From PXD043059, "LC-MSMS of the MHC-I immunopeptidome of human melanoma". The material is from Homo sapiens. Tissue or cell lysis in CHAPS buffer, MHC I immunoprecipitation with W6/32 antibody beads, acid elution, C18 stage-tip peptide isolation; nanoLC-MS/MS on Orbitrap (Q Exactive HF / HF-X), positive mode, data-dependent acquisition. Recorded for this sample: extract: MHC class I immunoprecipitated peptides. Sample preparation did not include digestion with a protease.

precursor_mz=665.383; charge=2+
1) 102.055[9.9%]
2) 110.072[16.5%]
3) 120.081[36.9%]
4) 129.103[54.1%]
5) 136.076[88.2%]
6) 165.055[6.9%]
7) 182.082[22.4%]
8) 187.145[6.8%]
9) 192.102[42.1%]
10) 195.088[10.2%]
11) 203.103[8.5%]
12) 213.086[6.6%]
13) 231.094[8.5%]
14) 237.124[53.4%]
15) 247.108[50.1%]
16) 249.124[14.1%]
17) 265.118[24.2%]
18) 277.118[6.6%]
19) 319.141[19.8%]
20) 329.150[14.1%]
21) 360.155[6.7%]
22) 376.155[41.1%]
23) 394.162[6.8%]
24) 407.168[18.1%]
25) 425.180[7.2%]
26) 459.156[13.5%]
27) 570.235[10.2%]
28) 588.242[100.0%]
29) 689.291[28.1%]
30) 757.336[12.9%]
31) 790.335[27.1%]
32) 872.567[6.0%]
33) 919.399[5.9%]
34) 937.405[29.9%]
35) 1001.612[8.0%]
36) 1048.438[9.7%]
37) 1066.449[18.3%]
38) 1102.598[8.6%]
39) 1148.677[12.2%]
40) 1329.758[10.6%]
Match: KVKKFLQEFY
Probability correct: 0.90
Modified residues: none; Calculated mass: 1328.7493 Da; Share of listed intensity explained: 25%; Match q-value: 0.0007; Source protein: DNA replication licensing factor MCM7 (MCM7, P33993); Taxon: Homo sapiens; Precursor neutral mass: 1328.751 Da; Residues whose order the peaks leave open: K1-V2, K3-Q7
Matched peaks: 102.055 [Imm-E] | 120.081 [Imm-F] | 136.076 [Imm-Y] | 182.082 [y1] | 329.150 [y2] | 872.567 [b7] | 1001.612 [b8] | 1102.598 [y8] | 1148.677 [b9] | 1329.758 [precursor]